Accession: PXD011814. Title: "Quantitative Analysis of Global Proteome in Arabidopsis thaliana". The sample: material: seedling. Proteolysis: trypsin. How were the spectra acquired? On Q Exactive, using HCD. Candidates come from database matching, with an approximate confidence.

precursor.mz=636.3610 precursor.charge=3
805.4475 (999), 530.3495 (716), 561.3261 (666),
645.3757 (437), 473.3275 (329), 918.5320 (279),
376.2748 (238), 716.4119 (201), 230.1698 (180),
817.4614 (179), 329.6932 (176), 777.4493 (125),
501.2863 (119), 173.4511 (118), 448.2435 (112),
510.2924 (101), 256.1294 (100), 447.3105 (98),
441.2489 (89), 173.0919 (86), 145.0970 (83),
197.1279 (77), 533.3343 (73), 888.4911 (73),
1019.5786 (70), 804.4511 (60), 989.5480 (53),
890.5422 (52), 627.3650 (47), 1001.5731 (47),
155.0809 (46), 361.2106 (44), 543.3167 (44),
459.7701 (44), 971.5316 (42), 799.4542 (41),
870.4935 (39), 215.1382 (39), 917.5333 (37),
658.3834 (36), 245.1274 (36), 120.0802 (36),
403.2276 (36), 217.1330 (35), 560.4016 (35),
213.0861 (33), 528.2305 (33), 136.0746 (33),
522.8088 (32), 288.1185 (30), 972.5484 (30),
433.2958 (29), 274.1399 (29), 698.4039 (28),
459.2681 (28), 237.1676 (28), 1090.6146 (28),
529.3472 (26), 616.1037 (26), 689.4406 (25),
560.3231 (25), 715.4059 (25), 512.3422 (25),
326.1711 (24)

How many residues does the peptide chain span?
It has 14 residues.

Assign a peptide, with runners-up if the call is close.
1. (tmt)-MSLPFITATADGPK(tmt) (99%)

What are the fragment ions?
* 120.0802 = Imm-F
* 145.0970 = internal TA-28
* 155.0809 = internal GP
* 173.0919 = internal TA
* 197.1279 = internal IT-18
* 215.1382 = internal IT
* 217.1330 = internal PF-28
* 230.1698 = tag ion
* 237.1676 = y2^2
* 245.1274 = internal PF
* 256.1294 = internal TAT-18
* 274.1399 = internal TAT
* 288.1185 = internal TAD
* 361.2106 = b1
* 376.2748 = y1
* 448.2435 = b2
* 473.3275 = y2
* 512.3422 = y3-18
* 530.3495 = y3
* 533.3343 = a3
* 543.3167 = b3-18
* 561.3261 = b3
* 627.3650 = y4-18
* 645.3757 = y4
* 658.3834 = b4
* 698.4039 = y5-18
* 716.4119 = y5
* 777.4493 = a5
* 799.4542 = y6-18
* 805.4475 = b5
* 817.4614 = y6
* 870.4935 = y7-18
* 888.4911 = y7
* 890.5422 = a6
* 918.5320 = b6
* 971.5316 = y8-18
* 989.5480 = y8
* 1001.5731 = b7-18
* 1019.5786 = b7
* 1090.6146 = b8